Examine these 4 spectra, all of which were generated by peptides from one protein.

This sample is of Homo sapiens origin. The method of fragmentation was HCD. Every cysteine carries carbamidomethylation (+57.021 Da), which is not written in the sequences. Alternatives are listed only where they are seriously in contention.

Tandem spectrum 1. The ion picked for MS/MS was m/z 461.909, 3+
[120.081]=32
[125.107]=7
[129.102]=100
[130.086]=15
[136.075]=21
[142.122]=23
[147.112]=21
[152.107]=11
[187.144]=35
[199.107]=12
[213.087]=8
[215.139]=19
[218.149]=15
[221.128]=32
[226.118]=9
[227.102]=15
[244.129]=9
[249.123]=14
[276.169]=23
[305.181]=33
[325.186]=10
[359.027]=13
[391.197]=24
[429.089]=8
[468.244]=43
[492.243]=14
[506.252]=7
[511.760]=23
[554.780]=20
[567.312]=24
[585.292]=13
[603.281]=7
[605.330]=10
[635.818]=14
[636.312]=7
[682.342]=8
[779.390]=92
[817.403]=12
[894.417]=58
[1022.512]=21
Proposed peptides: {"LTFKDPDVYSAK": 0.99}
Fragment assignments:
[120.081]=32 immonium F
[125.107]=7 n/a
[129.102]=100 y_1-H2O
[130.086]=15 y_1-NH3
[136.075]=21 immonium Y
[142.122]=23 n/a
[147.112]=21 y_1
[152.107]=11 n/a
[187.144]=35 a_2
[199.107]=12 n/a
[213.087]=8 internal DP
[215.139]=19 b_2
[218.149]=15 y_2
[221.128]=32 internal TF-CO
[226.118]=9 n/a
[227.102]=15 n/a
[244.129]=9 internal KD
[249.123]=14 internal TF
[276.169]=23 internal FK
[305.181]=33 y_3
[325.186]=10 n/a
[359.027]=13 n/a
[391.197]=24 internal FKD
[429.089]=8 n/a
[468.244]=43 y_4
[492.243]=14 internal TFKD
[506.252]=7 n/a
[511.760]=23 y_9++
[554.780]=20 n/a
[567.312]=24 y_5
[585.292]=13 y_10++
[603.281]=7 n/a
[605.330]=10 b_5
[635.818]=14 y_11++
[636.312]=7 n/a
[682.342]=8 y_6
[779.390]=92 y_7
[817.403]=12 b_7
[894.417]=58 y_8
[1022.512]=21 y_9

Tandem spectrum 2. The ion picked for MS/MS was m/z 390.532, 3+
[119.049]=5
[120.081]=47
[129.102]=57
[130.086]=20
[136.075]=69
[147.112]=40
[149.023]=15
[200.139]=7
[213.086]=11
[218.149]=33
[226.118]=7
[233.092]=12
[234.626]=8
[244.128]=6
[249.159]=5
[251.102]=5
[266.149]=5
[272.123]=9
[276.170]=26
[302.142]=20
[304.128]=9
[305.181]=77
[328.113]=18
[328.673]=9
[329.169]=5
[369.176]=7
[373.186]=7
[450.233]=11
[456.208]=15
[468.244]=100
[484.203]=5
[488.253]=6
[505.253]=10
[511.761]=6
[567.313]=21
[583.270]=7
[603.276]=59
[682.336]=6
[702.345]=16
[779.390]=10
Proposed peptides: {"FKDPDVYSAK": 0.99}
Fragment assignments:
[119.049]=5 n/a
[120.081]=47 immonium F
[129.102]=57 y_1-H2O
[130.086]=20 y_1-NH3
[136.075]=69 immonium Y
[147.112]=40 y_1
[149.023]=15 n/a
[200.139]=7 y_2-H2O
[213.086]=11 internal DP
[218.149]=33 y_2
[226.118]=7 n/a
[233.092]=12 internal YS-H2O
[234.626]=8 y_4++
[244.128]=6 internal KD
[249.159]=5 n/a
[251.102]=5 internal YS
[266.149]=5 n/a
[272.123]=9 n/a
[276.170]=26 b_2
[302.142]=20 b_5++
[304.128]=9 n/a
[305.181]=77 y_3
[328.113]=18 internal DPD
[328.673]=9 n/a
[329.169]=5 n/a
[369.176]=7 n/a
[373.186]=7 b_3-H2O
[450.233]=11 y_4-H2O
[456.208]=15 internal KDPD
[468.244]=100 y_4
[484.203]=5 n/a
[488.253]=6 b_4
[505.253]=10 n/a
[511.761]=6 y_9++
[567.313]=21 y_5
[583.270]=7 n/a
[603.276]=59 b_5
[682.336]=6 y_6
[702.345]=16 b_6
[779.390]=10 y_7

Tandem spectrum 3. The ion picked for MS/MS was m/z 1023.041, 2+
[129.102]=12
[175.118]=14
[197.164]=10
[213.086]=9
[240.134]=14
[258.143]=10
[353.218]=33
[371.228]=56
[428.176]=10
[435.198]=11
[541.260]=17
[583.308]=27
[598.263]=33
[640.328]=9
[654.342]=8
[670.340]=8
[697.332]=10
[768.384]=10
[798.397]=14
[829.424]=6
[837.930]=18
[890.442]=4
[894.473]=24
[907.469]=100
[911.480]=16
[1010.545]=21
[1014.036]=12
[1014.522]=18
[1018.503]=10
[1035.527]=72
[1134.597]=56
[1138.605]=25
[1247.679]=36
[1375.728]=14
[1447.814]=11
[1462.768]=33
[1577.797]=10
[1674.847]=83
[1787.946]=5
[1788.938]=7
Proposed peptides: {"KELPDSQLVQPLVYMER": 0.99}
Fragment assignments:
[129.102]=12 n/a
[175.118]=14 y_1
[197.164]=10 n/a
[213.086]=9 internal PD
[240.134]=14 b_2-H2O
[258.143]=10 b_2
[353.218]=33 b_3-H2O
[371.228]=56 b_3
[428.176]=10 internal PDSQ
[435.198]=11 y_3
[541.260]=17 internal PDSQL
[583.308]=27 b_5
[598.263]=33 y_4
[640.328]=9 internal PDSQLV
[654.342]=8 n/a
[670.340]=8 b_6
[697.332]=10 y_5
[768.384]=10 n/a
[798.397]=14 b_7
[829.424]=6 n/a
[837.930]=18 y_14++
[890.442]=4 y_7-NH3
[894.473]=24 y_15++
[907.469]=100 y_7
[911.480]=16 b_8
[1010.545]=21 b_9
[1014.036]=12 precursor-H2O++
[1014.522]=18 precursor-NH3++
[1018.503]=10 y_8-NH3
[1035.527]=72 y_8
[1134.597]=56 y_9
[1138.605]=25 b_10
[1247.679]=36 y_10
[1375.728]=14 y_11
[1447.814]=11 b_13
[1462.768]=33 y_12
[1577.797]=10 y_13
[1674.847]=83 y_14
[1787.946]=5 y_15
[1788.938]=7 y_15 M+1

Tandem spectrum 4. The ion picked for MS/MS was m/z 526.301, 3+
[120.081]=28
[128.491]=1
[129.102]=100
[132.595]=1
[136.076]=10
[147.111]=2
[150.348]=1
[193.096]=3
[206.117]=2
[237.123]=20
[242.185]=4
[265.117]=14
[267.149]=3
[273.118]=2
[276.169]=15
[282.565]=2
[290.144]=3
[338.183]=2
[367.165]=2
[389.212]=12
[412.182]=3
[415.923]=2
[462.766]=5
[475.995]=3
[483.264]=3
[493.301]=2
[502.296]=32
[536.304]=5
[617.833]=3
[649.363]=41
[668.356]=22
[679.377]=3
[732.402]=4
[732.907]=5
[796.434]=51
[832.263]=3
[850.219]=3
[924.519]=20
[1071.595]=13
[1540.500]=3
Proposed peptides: {"LKTYFKFFIVRD": 0.99}
Fragment assignments:
[120.081]=28 immonium F
[128.491]=1 n/a
[129.102]=100 n/a
[132.595]=1 n/a
[136.076]=10 immonium Y
[147.111]=2 n/a
[150.348]=1 n/a
[193.096]=3 n/a
[206.117]=2 n/a
[237.123]=20 internal TY-CO
[242.185]=4 b_2
[265.117]=14 internal TY
[267.149]=3 n/a
[273.118]=2 y_2-NH3
[276.169]=15 internal FK
[282.565]=2 n/a
[290.144]=3 y_2
[338.183]=2 n/a
[367.165]=2 n/a
[389.212]=12 y_3
[412.182]=3 internal TYF
[415.923]=2 n/a
[462.766]=5 y_7++
[475.995]=3 n/a
[483.264]=3 n/a
[493.301]=2 n/a
[502.296]=32 y_4
[536.304]=5 y_8++
[617.833]=3 y_9++
[649.363]=41 y_5
[668.356]=22 y_10++
[679.377]=3 n/a
[732.402]=4 y_11++
[732.907]=5 y_11++ M+1
[796.434]=51 y_6
[832.263]=3 n/a
[850.219]=3 n/a
[924.519]=20 y_7
[1071.595]=13 y_8
[1540.500]=3 n/a

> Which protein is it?
Carbohydrate sulfotransferase 10 (CHST10, O43529).

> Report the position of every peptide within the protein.
LTFKDPDVYSAK (27-38), FKDPDVYSAK (29-38), KELPDSQLVQPLVYMER (68-84), LKTYFKFFIVRD (179-190).

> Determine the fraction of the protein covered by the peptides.
41 of 356 amino acid residues (12%).